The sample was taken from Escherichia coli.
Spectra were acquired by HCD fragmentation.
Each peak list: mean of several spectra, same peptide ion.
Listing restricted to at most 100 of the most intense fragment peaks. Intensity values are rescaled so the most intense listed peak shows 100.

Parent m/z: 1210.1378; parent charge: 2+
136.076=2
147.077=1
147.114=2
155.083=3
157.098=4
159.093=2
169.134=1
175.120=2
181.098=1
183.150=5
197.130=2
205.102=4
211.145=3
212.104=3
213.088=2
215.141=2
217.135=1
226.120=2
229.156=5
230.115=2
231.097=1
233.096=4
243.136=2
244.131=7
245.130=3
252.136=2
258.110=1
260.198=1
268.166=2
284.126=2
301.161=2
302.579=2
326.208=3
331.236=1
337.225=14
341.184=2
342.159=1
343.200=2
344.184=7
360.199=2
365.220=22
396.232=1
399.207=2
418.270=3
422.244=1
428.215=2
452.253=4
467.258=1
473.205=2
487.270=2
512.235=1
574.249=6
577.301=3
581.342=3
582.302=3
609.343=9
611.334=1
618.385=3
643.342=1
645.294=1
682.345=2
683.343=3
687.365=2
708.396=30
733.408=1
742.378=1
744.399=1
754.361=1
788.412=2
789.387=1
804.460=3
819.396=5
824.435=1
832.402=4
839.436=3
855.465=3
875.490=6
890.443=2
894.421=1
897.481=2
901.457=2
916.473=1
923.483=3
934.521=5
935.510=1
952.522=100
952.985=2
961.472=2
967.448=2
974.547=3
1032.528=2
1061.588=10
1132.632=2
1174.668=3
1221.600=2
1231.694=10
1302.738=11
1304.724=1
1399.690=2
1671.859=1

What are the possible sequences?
{"DVIRTMAC[Carbamidomethyl]GIAGLSVAADSLSAIK": "high, 99%"}

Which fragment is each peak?
147.114 -> y1 +K; 260.198 -> y2 +I; 331.236 -> y3 +A; 418.270 -> y4 +S; 618.385 -> y6 +SL; 733.408 -> y7 +D; 804.460 -> y8 +A; 875.490 -> y9 +A; 974.547 -> y10 +V; 1061.588 -> y11 +S; 1174.668 -> y12 +L; 1231.694 -> y13 +G; 1302.738 -> y14 +A; 901.457 -> b18++; 467.258 -> b4-NH3; 258.110 -> int(AAD)

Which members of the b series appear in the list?
b18.

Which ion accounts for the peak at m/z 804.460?
Identity of m/z 804.460: y8 - the last 8 residues (ADSLSAIK), charge 1+.

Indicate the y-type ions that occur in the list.
y1, y2, y3, y4, y6, y7, y8, y9, y10, y11, y12, y13 and y14.

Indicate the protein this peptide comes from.
Formate acetyltransferase 1 (pflB, P09373), residues 518 to 541.